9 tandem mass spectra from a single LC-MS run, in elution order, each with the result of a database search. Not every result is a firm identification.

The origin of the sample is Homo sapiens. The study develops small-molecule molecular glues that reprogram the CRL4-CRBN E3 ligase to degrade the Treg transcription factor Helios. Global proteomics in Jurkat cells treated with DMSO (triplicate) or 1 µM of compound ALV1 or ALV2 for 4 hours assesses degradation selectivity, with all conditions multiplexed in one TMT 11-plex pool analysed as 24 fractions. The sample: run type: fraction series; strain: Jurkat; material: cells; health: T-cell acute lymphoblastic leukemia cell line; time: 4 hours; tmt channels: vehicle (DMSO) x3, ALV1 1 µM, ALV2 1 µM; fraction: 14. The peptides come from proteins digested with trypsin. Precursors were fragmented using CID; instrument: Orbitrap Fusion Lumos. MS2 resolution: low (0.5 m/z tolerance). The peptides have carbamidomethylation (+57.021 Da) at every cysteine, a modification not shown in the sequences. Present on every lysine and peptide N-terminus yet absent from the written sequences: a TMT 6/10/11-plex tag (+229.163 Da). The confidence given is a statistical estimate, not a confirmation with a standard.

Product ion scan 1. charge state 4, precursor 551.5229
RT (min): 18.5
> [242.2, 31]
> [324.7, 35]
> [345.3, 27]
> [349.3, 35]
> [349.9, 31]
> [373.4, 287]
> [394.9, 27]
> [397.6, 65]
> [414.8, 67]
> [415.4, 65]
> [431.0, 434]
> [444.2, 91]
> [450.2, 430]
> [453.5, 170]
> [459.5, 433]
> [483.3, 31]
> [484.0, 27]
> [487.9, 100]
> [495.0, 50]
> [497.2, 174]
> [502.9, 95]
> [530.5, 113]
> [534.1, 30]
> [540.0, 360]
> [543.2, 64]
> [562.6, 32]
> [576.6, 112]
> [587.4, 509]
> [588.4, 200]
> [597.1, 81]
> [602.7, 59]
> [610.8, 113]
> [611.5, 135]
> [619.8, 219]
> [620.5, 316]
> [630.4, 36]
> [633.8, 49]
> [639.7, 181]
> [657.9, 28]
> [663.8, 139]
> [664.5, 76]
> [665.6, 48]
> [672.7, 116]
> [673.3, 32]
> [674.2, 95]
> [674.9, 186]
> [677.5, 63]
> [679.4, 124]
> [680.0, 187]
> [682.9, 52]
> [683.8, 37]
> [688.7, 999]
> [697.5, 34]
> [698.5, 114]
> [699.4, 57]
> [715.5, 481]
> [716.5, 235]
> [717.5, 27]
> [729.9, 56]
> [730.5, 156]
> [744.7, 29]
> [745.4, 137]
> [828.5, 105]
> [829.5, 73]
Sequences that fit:
- DREDDQYSHLQGNQLR (0.99)
Marked peaks: b1 345.3 | b4++ 373.4 | b5++ 431.0 | b9+++ 459.5 | b10+++ 497.2 | y4 530.5 | b11+++ 540.0 | b7++ 576.6 | y5 587.4 | y5 isotope 588.4 | b8-H2O++ 610.8 | b8++ 619.8 | b3 630.4 | y11++ 672.7 | b9-H2O++ 679.4 | b9++ 688.7 | y6-H2O 697.5 | y6-NH3 698.5 | y6-NH3 isotope 699.4 | y6 715.5 | y6 isotope 716.5 | y12++ 729.9 | b4 745.4 | y7 828.5

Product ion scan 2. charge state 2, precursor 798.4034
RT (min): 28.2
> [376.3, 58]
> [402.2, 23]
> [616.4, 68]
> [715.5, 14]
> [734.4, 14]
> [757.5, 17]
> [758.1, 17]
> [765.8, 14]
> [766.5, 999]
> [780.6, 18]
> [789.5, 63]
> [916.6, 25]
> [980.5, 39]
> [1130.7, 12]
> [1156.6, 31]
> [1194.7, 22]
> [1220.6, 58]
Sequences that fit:
- GDVDVNM(ox)EDK (0.90)
Marked peaks: y1 376.3 | b2 402.2 | b4 616.4 | precursor-H2O++ 789.5 | y6 980.5 | y8 1194.7 | b9 1220.6

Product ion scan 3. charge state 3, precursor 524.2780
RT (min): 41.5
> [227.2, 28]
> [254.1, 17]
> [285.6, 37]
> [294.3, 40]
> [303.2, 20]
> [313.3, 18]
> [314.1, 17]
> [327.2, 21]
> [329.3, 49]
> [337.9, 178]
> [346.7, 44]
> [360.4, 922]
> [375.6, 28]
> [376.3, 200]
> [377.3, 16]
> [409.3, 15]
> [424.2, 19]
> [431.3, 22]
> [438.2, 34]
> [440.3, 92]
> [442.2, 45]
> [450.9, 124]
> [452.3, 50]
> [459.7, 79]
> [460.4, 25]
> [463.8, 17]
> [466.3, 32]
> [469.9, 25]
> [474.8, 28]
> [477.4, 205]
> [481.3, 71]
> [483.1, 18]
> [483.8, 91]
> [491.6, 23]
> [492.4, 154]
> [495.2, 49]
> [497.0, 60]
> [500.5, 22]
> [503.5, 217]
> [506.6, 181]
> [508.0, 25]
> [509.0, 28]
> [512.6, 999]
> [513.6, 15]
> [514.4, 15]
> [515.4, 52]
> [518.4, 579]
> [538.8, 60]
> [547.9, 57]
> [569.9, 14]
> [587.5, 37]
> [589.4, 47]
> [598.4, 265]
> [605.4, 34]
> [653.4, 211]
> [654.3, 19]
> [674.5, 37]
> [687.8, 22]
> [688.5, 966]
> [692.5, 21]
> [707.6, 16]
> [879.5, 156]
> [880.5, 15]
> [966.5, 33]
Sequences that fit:
- M(ox)EFPESQTK (0.99)
Marked peaks: y4-H2O++ 337.9 | y4++ 346.7 | y1 376.3 | b5-H2O++ 431.3 | b5++ 440.3 | y6-H2O++ 450.9 | y2 477.4 | b6++ 483.8 | precursor-H2O+++ 518.4 | b7-H2O++ 538.8 | b7++ 547.9 | y3-H2O 587.5 | y3 605.4 | b3 653.4 | b3 isotope 654.3 | y4-H2O 674.5 | y4 692.5 | b5 879.5 | b5 isotope 880.5 | b6 966.5

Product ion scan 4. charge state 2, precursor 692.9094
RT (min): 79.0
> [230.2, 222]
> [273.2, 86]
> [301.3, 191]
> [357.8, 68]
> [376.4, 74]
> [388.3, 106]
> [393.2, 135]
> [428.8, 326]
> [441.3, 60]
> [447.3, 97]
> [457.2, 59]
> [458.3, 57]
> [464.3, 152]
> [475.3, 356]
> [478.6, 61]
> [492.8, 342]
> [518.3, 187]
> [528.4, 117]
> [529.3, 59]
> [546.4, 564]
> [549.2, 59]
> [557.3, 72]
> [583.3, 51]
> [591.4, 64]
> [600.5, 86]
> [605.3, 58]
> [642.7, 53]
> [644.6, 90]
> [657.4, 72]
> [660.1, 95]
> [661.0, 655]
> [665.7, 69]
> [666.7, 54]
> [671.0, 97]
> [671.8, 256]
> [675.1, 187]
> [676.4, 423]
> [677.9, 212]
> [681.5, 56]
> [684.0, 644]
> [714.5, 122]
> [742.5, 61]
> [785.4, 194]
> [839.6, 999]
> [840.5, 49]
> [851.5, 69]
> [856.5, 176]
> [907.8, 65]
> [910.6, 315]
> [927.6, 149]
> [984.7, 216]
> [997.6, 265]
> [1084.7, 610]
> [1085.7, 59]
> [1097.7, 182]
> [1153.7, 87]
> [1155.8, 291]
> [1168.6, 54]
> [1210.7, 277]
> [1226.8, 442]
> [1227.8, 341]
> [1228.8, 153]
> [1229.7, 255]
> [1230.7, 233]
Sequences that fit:
- ASSAPAAAAGLLR (0.99)
Marked peaks: a1 273.2 | b1 301.3 | b2 388.3 | y4-NH3 441.3 | a3 447.3 | b3-H2O 457.2 | b3 475.3 | a4 518.3 | b4-H2O 528.4 | b4 546.4 | y6 600.5 | precursor-H2O++ 684.0 | b6 714.5 | y8 742.5 | b7 785.4 | y9 839.6 | y9 isotope 840.5 | b8 856.5 | y10 910.6 | b9 927.6 | y11 997.6 | y12 1084.7 | y12 isotope 1085.7 | b11 1097.7 | b12 1210.7

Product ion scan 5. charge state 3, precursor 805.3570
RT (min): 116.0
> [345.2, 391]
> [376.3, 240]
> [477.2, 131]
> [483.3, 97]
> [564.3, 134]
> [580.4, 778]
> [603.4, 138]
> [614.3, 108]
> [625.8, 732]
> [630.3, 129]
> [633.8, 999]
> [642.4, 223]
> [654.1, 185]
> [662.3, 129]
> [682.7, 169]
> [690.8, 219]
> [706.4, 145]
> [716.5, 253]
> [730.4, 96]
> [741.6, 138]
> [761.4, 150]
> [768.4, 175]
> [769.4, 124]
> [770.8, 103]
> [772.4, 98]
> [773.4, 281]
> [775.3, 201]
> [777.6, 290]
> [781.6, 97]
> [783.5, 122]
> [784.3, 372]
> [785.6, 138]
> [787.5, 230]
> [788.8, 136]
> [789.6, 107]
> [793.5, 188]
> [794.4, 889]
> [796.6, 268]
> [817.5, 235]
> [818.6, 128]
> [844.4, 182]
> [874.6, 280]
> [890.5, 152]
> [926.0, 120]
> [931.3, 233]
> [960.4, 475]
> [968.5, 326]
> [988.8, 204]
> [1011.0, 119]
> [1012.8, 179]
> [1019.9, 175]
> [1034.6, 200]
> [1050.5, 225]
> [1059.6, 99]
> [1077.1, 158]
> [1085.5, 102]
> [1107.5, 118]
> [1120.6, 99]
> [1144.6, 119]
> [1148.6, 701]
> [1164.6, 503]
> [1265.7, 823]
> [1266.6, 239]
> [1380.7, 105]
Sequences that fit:
- GDVEMLCGGPPCQGFSGM(ox)NR (0.80)
- GDVEM(ox)LCGGPPCQGFSGMNR (0.10)
The fragments leave the site open.
Marked peaks, assuming the first: b3-H2O 483.3 | y5 580.4 | b4 630.3 | y11++ 633.8 | y12++ 662.3 | y13++ 690.8 | b5 761.4 | y14++ 770.8 | y7 784.3 | b14++ 844.4 | b6 874.6 | b7 1034.6 | b19++ or a9 1120.6 | b9 1148.6 | y13 1380.7

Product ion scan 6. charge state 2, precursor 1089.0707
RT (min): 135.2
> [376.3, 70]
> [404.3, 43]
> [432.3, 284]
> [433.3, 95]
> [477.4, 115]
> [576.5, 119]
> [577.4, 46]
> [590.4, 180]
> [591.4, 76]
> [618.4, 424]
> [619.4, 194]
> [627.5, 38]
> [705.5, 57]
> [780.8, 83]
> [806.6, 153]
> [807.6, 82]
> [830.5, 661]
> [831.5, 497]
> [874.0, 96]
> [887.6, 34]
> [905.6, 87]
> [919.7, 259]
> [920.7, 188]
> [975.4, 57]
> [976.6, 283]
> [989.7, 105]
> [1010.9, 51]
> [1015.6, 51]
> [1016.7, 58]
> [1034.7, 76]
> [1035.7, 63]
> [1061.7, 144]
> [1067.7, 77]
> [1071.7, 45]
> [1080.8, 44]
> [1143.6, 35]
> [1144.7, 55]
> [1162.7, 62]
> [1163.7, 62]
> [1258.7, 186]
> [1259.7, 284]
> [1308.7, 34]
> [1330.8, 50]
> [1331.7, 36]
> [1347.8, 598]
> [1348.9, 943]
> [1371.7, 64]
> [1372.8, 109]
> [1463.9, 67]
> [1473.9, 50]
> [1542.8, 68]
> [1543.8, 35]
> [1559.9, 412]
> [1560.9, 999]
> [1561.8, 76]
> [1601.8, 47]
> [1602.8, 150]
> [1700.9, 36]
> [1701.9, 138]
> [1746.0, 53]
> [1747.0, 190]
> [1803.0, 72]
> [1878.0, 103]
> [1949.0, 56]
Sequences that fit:
- AMWPDGQQDITEVTK (0.99)
Marked peaks: y1 376.3 | a2 404.3 | b2 432.3 | b2 isotope 433.3 | y2 477.4 | y3 576.5 | y3 isotope 577.4 | a3 590.4 | b3 618.4 | b3 isotope 619.4 | y4 705.5 | y12++ 780.8 | y5 806.6 | y5 isotope 807.6 | b5 830.5 | b6 887.6 | y6 919.7 | y6 isotope 920.7 | b7 1015.6 | y7-H2O 1016.7 | y7 1034.7 | y7 isotope 1035.7 | b8 1143.6 | y8-H2O 1144.7 | y8 1162.7 | b9 1258.7 | y10-NH3 1330.8 | y10-NH3 isotope 1331.7 | y10 1347.8 | b10 1371.7 | y12-NH3 1542.8 | y12-NH3 isotope 1543.8 | y12 1559.9 | b12 1601.8 | b13 1700.9 | y13 1746.0

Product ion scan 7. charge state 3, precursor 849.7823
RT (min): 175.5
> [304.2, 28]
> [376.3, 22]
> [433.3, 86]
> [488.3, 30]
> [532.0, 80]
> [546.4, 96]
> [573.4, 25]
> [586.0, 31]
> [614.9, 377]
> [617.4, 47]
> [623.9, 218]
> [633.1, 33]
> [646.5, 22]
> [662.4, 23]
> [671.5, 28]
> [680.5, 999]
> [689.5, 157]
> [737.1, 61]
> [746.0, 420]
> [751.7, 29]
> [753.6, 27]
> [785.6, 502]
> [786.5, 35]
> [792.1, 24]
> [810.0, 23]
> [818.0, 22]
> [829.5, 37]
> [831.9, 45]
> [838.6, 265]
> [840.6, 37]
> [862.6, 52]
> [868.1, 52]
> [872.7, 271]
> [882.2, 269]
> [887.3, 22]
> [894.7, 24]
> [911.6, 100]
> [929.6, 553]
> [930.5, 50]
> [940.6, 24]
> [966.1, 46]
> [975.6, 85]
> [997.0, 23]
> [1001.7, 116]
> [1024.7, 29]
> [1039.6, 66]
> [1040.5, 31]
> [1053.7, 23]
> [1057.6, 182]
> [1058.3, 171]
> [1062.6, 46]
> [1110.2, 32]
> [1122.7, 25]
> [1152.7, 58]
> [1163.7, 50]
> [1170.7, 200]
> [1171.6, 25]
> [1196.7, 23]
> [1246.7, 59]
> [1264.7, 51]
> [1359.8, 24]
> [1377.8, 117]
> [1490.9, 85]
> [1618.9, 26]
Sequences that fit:
- SDITSELSTTIIQGSPAALEER (0.99)
Marked peaks: y2 304.2 | y3 433.3 | y4 546.4 | y11++ 586.0 | y5 617.4 | b4 646.5 | y6-NH3 671.5 | b11-H2O++ 680.5 | b11++ 689.5 | b12-H2O++ 737.1 | b12++ 746.0 | y7 785.6 | y7 isotope 786.5 | b13++ 810.0 | b14-H2O++ 829.5 | b14++ 838.6 | b6 862.6 | y8 872.7 | b15++ 882.2 | y9-H2O 911.6 | y9 929.6 | b17++ 966.1 | b7 975.6 | b18++ 1001.7 | y10-H2O 1039.6 | y10-H2O isotope 1040.5 | y10 1057.6 | b19++ 1058.3 | b8 1062.6 | b20++ 1122.7 | y11-H2O 1152.7 | b9 1163.7 | y11 1170.7 | y11 isotope 1171.6 | b10-H2O 1246.7 | b10 1264.7 | b11-H2O 1359.8 | b11 1377.8 | b12 1490.9 | b13 1618.9

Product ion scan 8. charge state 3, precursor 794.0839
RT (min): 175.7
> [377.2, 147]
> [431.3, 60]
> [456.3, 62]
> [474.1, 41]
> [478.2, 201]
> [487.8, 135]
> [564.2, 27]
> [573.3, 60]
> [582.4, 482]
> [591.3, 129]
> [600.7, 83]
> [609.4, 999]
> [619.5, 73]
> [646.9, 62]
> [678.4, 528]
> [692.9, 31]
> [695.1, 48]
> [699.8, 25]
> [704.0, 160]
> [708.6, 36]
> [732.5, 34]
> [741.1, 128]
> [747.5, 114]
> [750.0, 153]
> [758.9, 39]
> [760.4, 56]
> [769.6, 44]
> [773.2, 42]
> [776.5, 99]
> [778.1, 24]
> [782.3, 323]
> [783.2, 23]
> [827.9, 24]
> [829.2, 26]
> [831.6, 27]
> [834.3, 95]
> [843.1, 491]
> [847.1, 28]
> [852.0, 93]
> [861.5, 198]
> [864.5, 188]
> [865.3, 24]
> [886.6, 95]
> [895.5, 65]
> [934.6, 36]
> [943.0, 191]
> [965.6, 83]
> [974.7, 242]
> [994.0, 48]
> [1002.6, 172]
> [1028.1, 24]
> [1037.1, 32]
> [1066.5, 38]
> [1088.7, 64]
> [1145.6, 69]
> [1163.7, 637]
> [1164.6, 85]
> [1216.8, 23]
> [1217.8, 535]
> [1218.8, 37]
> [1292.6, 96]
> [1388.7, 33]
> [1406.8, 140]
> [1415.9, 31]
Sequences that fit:
- ILYQNLNEPTTWSLTSDR (0.99)
Marked peaks: y3 377.2 | b2 456.3 | y4 478.2 | y10++ 582.4 | y5 591.3 | b8++ 609.4 | b3 619.5 | y11++ 646.9 | y6 678.4 | y12++ 704.0 | b10++ 708.6 | b4 747.5 | b11-H2O++ 750.0 | b11++ 758.9 | y13++ 760.4 | b12-H2O++ 843.1 | b12++ 852.0 | b5 861.5 | y7 864.5 | y7 isotope 865.3 | b13-H2O++ 886.6 | b13++ 895.5 | b14-H2O++ 943.0 | y8 965.6 | b6 974.7 | b15++ 1002.6 | b16-H2O++ 1037.1 | y9 1066.5 | b7 1088.7 | y10-H2O 1145.6 | y10 1163.7 | y10 isotope 1164.6 | b8 1217.8 | b8 isotope 1218.8 | y11 1292.6 | y12-H2O 1388.7 | y12 1406.8 | b10 1415.9

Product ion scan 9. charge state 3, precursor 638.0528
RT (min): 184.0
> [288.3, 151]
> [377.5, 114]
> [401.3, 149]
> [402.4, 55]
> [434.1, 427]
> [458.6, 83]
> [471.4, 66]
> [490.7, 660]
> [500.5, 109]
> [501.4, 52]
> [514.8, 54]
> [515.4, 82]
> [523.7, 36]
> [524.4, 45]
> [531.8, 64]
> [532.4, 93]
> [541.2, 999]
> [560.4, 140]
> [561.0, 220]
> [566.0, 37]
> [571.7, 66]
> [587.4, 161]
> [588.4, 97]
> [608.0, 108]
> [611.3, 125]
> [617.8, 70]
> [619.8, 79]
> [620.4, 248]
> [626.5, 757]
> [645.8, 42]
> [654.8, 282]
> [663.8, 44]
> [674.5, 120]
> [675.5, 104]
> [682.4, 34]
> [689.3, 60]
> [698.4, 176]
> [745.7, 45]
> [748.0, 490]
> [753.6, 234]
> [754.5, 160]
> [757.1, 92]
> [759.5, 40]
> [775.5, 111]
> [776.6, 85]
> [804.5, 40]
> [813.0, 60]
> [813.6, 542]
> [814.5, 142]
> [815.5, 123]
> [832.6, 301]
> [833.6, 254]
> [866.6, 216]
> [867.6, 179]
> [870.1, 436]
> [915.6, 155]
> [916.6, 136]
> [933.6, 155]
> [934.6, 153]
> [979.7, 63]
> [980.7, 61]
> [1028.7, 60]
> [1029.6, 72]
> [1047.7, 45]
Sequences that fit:
- LQPGGALLTGTSSVLLR (0.99)
Marked peaks: y2 288.3 | b6++ 377.5 | y3 401.3 | y3 isotope 402.4 | b7++ 434.1 | b2 471.4 | b8++ 490.7 | y4 500.5 | y10-H2O++ 514.8 | b9++ 541.2 | b10-H2O++ 560.4 | y5 587.4 | y6 674.5 | b5 682.4 | b6 753.6 | y7 775.5 | b15++ 813.0 | y8 832.6 | b7 866.6 | y9-H2O 915.6 | y9 933.6 | b8 979.7 | y10-H2O 1028.7 | y10-NH3 1029.6